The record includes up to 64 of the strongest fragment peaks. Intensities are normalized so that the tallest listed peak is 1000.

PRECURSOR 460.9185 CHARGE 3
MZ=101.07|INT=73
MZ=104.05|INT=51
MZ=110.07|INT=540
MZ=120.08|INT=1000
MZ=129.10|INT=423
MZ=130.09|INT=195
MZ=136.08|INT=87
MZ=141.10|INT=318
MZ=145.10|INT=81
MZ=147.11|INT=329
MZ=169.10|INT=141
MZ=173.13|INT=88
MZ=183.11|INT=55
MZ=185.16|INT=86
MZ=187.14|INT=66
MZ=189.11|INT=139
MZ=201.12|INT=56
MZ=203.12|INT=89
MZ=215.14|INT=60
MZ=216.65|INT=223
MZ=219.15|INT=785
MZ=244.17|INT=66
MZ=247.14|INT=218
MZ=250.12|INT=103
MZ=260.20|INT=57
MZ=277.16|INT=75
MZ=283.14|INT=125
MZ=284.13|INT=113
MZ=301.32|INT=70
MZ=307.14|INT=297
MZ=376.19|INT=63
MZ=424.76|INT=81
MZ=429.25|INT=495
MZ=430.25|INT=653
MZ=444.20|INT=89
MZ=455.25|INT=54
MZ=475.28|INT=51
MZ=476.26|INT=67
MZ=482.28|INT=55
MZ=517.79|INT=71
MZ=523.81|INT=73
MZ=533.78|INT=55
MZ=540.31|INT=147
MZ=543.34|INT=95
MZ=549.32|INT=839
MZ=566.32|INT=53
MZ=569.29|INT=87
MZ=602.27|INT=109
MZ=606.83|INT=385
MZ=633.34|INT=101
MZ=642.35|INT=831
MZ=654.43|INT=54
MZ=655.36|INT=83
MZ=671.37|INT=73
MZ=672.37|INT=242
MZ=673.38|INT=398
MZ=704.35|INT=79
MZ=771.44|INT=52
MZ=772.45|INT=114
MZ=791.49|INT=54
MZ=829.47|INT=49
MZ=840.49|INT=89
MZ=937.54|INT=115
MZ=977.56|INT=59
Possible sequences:
1. PADLRIISAHGCK, probability 99%
PTMs: none | Molecular formula: C59H101N19O17S | Monoisotopic mass: 1379.7344 Da | Mass error: -0.5 ppm | Intensity explained: 46% | Bond coverage: 9 of 12 | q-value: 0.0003 | Protein match: Sodium/potassium-transporting ATPase subunit alpha-3 (Atp1a3, Q6PIC6) | Protein's organism: Mus musculus | Precursor neutral mass: 1379.734 Da
Peak assignments: imm. H = 110.07, y1-H2O = 129.10, y1-NH3 = 130.09, a2 = 141.10, y1 = 147.11, b2 = 169.10, IS-CO internal = 173.13, IS-H2O internal = 183.11, IS internal = 201.12, y2 = 250.12, b5(2+) = 277.16, b3 = 284.13, y3 = 307.14, y4 = 444.20, p-NH3(3+) = 455.25, y10-H2O(2+) = 540.31, y10(2+) = 549.32, b11(2+) = 566.32, y6 = 602.27, y11(2+) = 606.83, y12-H2O(2+) = 633.34, y12(2+) = 642.35, b9 = 937.54

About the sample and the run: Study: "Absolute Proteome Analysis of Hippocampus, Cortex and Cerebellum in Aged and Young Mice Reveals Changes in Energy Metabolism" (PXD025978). The sample is from Mus musculus. Recorded for this sample: strain: C57BL/10J; extract: SDS lysate, MED FASP LysC and trypsin digest. The peptides come from proteins digested with trypsin. Fragmentation: HCD; instrument: Q Exactive HF.